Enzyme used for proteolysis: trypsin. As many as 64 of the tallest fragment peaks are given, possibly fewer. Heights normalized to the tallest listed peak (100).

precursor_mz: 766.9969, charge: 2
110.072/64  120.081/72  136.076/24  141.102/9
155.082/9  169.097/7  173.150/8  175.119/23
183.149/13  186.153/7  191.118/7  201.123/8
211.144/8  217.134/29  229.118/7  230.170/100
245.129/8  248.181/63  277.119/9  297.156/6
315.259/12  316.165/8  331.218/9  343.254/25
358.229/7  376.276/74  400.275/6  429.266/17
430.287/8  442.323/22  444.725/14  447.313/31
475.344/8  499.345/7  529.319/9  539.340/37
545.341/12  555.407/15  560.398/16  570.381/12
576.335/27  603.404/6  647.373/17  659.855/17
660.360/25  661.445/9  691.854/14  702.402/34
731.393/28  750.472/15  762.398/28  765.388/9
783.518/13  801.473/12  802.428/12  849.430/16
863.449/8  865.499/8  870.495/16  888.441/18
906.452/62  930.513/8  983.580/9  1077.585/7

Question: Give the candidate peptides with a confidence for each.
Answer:
- (+229.16)-LVLIDFGAVK(+229.16) (near certain, 99%)

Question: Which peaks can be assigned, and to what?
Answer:
230.170 cleaved tag
376.276 y(1)
120.081 imm F
343.254 b(1)
442.323 b(2)
555.407 b(3)
750.472 y(5)
783.518 b(5)
315.259 a(1)
865.499 y(6)
475.344 y(2)
603.404 y(4)
Likely also present: (+229.16)-ELGMPIIM(+15.99)HDFLTAGFTANTTLAK(+229.16), charge 4, m/z 767.42; its peaks: y(2) 447.313, b(3) 529.319, y(3) 560.398, b(4) 660.360, y(4) 661.445, b(6) 870.495, b(7) 983.580